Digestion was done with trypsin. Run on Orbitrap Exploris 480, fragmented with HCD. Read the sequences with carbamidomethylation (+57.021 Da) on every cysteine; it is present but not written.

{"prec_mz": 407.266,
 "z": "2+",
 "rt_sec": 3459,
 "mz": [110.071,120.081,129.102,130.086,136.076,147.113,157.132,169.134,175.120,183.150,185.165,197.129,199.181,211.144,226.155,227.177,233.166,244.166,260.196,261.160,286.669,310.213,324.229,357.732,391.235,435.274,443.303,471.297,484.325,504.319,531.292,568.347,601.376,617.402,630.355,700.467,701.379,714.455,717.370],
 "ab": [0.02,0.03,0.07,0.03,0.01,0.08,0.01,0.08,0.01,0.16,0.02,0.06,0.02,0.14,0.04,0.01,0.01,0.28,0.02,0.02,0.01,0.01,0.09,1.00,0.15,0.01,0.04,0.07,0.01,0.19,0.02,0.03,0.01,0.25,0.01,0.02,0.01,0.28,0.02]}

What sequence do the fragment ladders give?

Given a precursor m/z of 407.266 and a charge of 2+, the neutral mass equals 812.517 Da.

The y series goes from the C-terminus, and its starting value is water plus a proton (19.018):
y1 147.113: +128.095 = K
y2 244.166: +97.053 = P
y3 391.235: +147.069 = F
y4 504.319: +113.084 = L/I
y5 617.402: +113.083 = L/I
y6 714.455: +97.053 = P
Gap between the last y ion and the whole peptide (MH+): 99.07 = V

Series: b; read from: N-terminus; start: a proton (1.007):
b2 197.129: +196.122 = maybe P + V; order not shown
b3 310.213: +113.084 = L/I

The matched peptide reads VPLIFPK and has a calculated mass of 812.516 Da. The masses do not tell L from I, so that choice is not read from the ladders.

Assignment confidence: 99%
Assigned peaks: y_1 (147.11) | y_2 (244.17) | y_3 (391.24) | y_4 (504.32) | y_5 (617.40) | y_6 (714.46) | y_6++ (357.73) | b_2 (197.13) | b_3 (310.21) | y_1-H2O (129.10) | y_1-NH3 (130.09) | y_2-H2O (226.16) | a_2 (169.13) | internal PL-CO (183.15) | internal LI-CO (199.18) | internal PL (211.14) | internal LI (227.18) | internal IF-CO (233.17) | internal IF (261.16) | internal PLI (324.23) | internal PLIF (471.30) | internal PLIFP (568.35) | immonium F (120.08)